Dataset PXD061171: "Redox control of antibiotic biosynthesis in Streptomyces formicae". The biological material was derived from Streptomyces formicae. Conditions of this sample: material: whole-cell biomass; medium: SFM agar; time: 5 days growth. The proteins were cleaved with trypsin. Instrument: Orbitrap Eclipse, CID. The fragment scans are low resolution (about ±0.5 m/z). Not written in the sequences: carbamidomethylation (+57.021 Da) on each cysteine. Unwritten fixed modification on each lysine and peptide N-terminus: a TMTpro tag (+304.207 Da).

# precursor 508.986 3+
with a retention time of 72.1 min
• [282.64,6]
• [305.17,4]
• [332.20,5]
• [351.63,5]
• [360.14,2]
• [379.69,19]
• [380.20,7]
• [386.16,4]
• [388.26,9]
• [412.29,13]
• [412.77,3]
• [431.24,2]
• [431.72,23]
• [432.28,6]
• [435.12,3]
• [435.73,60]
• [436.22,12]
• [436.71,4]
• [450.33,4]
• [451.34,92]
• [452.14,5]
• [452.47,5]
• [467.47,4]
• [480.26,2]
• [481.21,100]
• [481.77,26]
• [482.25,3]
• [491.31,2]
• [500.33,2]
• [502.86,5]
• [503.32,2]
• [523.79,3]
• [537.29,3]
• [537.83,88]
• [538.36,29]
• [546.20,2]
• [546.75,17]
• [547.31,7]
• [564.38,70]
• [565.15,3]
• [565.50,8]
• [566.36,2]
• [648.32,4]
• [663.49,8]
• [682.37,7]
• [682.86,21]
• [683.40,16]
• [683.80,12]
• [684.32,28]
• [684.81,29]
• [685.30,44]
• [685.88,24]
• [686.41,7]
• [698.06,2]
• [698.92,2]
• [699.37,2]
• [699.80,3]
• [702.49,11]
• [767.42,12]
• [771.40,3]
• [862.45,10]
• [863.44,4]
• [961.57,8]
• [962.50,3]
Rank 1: LAGGVCVIK 0.99
Calculated monoisotopic mass: 1523.9355 Da | Explained intensity: 47% | Cleavages seen: 4 of 8 | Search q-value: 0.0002 | Observed mass: 1523.936 Da
Peak identities: y4^2+ = 412.29, b6^2+ = 431.72, y1 = 451.34, y1 isotope = 452.14, b7^2+ = 481.21, b8^2+ = 537.83, y2 = 564.38, y3 = 663.49, b5 = 702.49, b6 = 862.45, b6 isotope = 863.44, b7 = 961.57, b7 isotope = 962.50